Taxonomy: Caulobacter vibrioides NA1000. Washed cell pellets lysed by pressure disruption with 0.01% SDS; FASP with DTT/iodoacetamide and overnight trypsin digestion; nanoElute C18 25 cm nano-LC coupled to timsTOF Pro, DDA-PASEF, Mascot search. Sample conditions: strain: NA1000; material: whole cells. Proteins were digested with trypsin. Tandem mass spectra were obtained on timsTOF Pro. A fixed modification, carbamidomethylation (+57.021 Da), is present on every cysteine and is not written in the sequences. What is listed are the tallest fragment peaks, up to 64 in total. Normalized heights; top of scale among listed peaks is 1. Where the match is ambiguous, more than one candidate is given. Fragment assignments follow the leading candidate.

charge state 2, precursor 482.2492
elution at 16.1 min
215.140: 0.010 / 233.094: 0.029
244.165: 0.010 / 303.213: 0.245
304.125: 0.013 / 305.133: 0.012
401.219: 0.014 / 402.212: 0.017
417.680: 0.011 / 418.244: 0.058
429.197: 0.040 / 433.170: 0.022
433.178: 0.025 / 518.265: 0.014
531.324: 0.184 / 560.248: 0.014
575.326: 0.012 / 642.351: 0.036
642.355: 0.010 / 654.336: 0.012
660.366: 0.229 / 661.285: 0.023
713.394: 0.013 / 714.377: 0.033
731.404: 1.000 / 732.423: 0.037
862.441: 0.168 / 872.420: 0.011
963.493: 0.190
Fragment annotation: 731.404 [y6], 303.213 [y2], 660.366 [y5], 963.493 [precursor], 531.324 [y4], 862.441 [y7], 418.244 [y3], 429.197 [internal-AELD], 714.377 [y6-17], 233.094 [b2], 433.178 [b4], 661.285 [b6], 713.394 [y6-18], 642.355 [y5-18]
Candidate peptides: {"TMAELDKR": "99%"}
Elemental formula: C39H70N12O14S
Monoisotopic mass: 962.4855 Da
Precursor mass error: -1.7 ppm
Intensity explained: 90%
Backbone bonds with an ion: 6 of 7
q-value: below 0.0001
Source protein: HTH tetR-type domain-containing protein (CCNA_00529, A0A0H3C4W5)
Position in protein: 156-163
Observed mass: 962.484 Da
Order taken from the database: K7-R8